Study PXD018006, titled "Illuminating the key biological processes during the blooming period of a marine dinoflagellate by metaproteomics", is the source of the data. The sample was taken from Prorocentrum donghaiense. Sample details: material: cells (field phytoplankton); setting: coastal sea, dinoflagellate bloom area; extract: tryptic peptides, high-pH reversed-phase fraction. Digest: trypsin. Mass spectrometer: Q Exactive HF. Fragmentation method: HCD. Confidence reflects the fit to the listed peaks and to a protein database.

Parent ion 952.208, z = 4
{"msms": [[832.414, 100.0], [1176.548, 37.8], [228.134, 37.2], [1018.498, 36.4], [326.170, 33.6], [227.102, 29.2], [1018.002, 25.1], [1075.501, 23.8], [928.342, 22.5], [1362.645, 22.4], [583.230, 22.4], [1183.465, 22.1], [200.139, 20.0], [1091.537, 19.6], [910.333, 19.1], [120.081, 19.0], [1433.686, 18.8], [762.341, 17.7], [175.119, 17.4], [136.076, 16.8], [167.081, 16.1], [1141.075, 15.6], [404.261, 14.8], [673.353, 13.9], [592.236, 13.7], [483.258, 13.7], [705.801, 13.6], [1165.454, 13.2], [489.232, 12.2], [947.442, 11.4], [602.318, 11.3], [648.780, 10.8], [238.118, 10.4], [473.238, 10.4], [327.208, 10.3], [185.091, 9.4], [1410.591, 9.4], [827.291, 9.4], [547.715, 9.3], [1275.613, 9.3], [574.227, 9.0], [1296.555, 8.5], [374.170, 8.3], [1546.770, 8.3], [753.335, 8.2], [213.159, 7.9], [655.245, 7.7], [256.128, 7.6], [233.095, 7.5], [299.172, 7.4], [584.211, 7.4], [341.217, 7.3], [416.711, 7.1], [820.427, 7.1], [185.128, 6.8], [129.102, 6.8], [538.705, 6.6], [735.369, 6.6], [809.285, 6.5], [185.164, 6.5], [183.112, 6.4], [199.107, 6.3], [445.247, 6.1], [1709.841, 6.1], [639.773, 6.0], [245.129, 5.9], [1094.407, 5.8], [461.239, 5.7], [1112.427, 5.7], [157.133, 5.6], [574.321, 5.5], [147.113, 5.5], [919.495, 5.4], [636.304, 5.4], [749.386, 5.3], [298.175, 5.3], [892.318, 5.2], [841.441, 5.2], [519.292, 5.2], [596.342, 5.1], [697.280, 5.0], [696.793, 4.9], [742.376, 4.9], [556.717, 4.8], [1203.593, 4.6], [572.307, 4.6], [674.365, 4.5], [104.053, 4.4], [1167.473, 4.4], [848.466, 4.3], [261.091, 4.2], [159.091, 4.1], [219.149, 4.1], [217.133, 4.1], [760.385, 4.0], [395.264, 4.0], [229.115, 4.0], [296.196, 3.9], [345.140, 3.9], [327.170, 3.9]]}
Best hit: EMAEHAAGVPSAM(ox)NIVFPEVYLASVTGADPSEDTKR
Probability: 95%
Other candidates: nothing close
PTMs: oxidation on M13 | Theoretical neutral mass: 3804.7975 Da | Backbone bonds with an ion: 17 of 35 | Source protein: DUF1015 domain-containing protein (PCOR1329_LOCUS59037, A0ABN9VM34) | Order not shown by the fragments: E1-M2, A3-I15, P18-V20, G27-A28, S31-E32, T34-K35
Ions assigned:
- y7, 832.414
- y11, 1176.548
- int(AGV), 228.134
- y19++ isotope, 1018.498
- int(PEV), 326.170
- y19++, 1018.002
- y10, 1075.501
- y13, 1362.645
- y20++, 1091.537
- F immonium, 120.081
- y14, 1433.686
- y1, 175.119
- Y immonium, 136.076
- y21++, 1141.075
- y3, 404.261
- int(PEVYLA), 673.353
- int(PEVY), 489.232
- y8, 947.442
- int(PEVYL), 602.318
- int(PSA-H2O), 238.118
- int(VFPE), 473.238
- y12, 1275.613
- int(FPE), 374.170
- y15, 1546.770
- int(PSA), 256.128
- a2, 233.095
- int(AAGV), 299.172
- y7++, 416.711
- y6, 735.369
- y16, 1709.841
- y4, 519.292
- M immonium, 104.053
- b2, 261.091
- int(TGAD), 345.140